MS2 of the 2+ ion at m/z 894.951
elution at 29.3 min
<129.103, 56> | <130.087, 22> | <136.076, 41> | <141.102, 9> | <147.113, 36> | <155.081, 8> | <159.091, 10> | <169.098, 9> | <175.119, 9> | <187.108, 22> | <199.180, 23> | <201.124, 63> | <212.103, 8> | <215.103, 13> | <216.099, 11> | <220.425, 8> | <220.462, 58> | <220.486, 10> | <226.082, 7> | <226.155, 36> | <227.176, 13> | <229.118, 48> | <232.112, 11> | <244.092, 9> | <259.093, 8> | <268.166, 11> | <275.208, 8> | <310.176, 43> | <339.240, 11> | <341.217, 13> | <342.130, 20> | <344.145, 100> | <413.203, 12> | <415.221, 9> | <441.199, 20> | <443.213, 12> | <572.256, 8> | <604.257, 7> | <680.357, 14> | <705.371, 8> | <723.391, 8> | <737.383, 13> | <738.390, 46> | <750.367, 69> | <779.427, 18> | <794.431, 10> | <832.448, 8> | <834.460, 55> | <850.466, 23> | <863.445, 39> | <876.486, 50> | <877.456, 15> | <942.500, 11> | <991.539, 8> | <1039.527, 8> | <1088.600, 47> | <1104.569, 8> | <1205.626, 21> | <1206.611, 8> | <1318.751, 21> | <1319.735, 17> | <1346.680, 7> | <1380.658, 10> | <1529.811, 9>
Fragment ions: [(147.113, "y1 +K"), (310.176, "y2 +Y"), (750.367, "y6"), (863.445, "y7 +L"), (991.539, "y8 +K"), (1088.600, "y9 +P"), (1346.680, "y11 +EE"), (229.118, "b2 +DL"), (344.145, "b3 +D"), (443.213, "b4 +V"), (572.256, "b5 +E"), (1039.527, "b9"), (1380.658, "b12 +PED"), (129.103, "y1-H2O"), (130.087, "y1-NH3"), (201.124, "a2"), (415.221, "a4"), (187.108, "int. DV-CO"), (215.103, "int. DV"), (226.155, "int. PK"), (259.093, "int. EE"), (339.240, "int. PKL"), (342.130, "int. PED"), (441.199, "int. PEDV"), (604.257, "int. PEDVY"), (680.357, "int. PKLPED"), (136.076, "immonium Y")]
Sequence: DLDVEEPKLPEDVYK
Confidence: very strong, 99%
Modifications: none
Calculated monoisotopic mass: 1787.8829 Da
Matched intensity: 57%
Backbone bonds with an ion: 11 of 14
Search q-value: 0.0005
From protein: 26S proteasome regulatory subunit RPN1, putative (PF3D7_0205900, O96153)
Taxon: Plasmodium falciparum
Measured neutral mass: 1787.887 Da
Order taken from the database: D1-L2, P10-D12

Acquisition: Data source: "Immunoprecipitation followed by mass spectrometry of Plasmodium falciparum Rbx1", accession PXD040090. Sample organism: Plasmodium falciparum 3D7. The sample: genotype: episomal PfRbx1-myc expression; treatment: Myc-Trap immunoprecipitation; extract: anti-Myc immunoprecipitate eluate. The digesting enzyme was trypsin. Run on Q Exactive HF, fragmented with HCD.